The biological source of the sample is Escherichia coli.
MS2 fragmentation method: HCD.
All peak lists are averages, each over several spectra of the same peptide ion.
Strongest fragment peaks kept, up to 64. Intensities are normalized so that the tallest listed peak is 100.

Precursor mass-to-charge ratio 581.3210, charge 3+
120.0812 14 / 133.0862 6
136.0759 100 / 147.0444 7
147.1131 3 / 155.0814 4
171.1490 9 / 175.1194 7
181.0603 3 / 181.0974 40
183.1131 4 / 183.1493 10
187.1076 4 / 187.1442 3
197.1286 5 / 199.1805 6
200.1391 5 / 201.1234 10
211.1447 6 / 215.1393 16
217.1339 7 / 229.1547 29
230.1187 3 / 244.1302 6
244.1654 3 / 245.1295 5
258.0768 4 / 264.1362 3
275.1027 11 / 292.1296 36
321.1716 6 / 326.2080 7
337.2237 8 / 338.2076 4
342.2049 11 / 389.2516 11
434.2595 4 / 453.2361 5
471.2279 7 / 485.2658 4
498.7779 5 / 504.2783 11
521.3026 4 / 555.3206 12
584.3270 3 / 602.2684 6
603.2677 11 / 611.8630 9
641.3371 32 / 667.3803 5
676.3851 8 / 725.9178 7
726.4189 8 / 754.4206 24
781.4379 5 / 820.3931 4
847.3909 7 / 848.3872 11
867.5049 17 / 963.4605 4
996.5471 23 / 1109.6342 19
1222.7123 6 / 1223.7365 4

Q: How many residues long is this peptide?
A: Peptide length = 14 residues.

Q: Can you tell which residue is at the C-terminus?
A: Arginine [R].

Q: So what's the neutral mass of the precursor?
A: M = (m/z − 1.00728) × 3 = 1740.941 Da.

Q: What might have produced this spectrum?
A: YQVEILELLHDLTR, 99%

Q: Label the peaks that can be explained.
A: 136.0759 immonium Y | 175.1194 y1 | 187.1442 LT-28 internal | 197.1286 LT-18 internal | 215.1393 LT internal | 244.1302 y4-17^2+ | 264.1362 a2 | 275.1027 b2-17 | 292.1296 b2 | 321.1716 y5^2+ | 342.2049 VEI internal | 389.2516 y3 | 434.2595 y7^2+ | 485.2658 EILE internal | 498.7779 y8^2+ | 504.2783 y4 | 555.3206 y9^2+ | 611.8630 y10^2+ | 641.3371 y5 | 667.3803 y11-18^2+ | 676.3851 y11^2+ | 725.9178 y12^2+ | 726.4189 y12^2+ isotope | 754.4206 y6 | 781.4379 y13-17^2+ | 867.5049 y7 | 996.5471 y8 | 1109.6342 y9 | 1222.7123 y10

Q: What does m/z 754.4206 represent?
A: The ion at m/z 754.4206 is y6, corresponding to the last 6 residues (LHDLTR), charge 1+.